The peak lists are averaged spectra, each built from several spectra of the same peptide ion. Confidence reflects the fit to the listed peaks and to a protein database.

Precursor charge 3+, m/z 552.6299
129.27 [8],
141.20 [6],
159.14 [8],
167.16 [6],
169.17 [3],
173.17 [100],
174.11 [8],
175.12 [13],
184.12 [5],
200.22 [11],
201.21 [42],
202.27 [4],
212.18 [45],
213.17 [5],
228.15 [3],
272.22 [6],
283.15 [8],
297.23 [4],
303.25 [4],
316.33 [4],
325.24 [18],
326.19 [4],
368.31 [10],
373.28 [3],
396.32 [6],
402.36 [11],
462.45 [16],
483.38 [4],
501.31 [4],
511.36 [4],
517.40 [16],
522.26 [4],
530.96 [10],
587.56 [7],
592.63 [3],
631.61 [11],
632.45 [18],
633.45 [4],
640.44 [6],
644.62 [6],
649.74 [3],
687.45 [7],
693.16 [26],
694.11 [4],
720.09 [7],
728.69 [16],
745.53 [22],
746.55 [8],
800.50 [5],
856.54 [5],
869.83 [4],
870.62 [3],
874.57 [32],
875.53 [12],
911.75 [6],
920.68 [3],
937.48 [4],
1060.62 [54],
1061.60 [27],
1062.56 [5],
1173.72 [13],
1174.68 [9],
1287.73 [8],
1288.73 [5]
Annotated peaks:
175.12  y1 +R
303.25  y2 +K
402.36  y3 +V
517.40  y4 +D
632.45  y5 +D
745.53  y6 +L
373.28  y6++
874.57  y7 +E
1060.62  y8 +W
530.96  y8++
1173.72  y9 +I
587.56  y9++
1287.73  y10 +N
644.62  y10++
693.16  y11++ +P
462.45  y11+++
728.69  y12++ +A
201.21  b2 +SL
272.22  b3 +A
483.38  b5 +PN
856.54  y7-H2O
173.17  a2
159.14  W immonium
633.45  y5 iso1
746.55  y6 iso1
875.53  y7 iso1
1061.60  y8 iso1
1174.68  y9 iso1
1288.73  y10 iso1
Top candidate: SLAPNIWELDDVKR (0.99)
Elemental formula: C74H118N20O23
Theoretical neutral mass: 1654.8679 Da
Residues the ladder does not order: S1-L2

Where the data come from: The origin of the sample is Zea mays. Method used for fragmentation: HCD. MS2 resolution: low (0.5 m/z tolerance).